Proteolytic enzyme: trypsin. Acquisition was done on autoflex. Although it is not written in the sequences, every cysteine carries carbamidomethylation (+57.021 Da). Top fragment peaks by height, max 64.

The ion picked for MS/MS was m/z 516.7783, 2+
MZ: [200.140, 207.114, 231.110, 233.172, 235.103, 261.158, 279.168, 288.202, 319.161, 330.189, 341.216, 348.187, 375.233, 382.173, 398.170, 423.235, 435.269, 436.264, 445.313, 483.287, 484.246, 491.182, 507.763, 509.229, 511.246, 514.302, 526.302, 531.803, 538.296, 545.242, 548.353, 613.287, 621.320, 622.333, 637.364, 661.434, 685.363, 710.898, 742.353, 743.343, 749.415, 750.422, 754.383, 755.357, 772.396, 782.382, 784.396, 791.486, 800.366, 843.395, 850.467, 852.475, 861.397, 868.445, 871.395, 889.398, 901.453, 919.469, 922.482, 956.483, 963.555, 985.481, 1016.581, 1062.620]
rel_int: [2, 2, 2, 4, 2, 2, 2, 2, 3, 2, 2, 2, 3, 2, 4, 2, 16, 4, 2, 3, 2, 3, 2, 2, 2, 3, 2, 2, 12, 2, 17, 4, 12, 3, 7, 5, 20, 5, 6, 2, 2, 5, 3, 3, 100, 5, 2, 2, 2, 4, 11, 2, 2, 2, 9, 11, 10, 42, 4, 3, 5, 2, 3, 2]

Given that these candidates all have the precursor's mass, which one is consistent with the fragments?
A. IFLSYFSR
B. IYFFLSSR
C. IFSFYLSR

C

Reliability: confident
Identified fragments:
y6: 772.396
y7: 919.469
y5: 685.363
y4: 538.296
y7-18: 901.453
int(SFY): 398.170
y3: 375.233
y6-18: 754.383
int(FSF): 382.173
b2: 261.158
b3: 348.187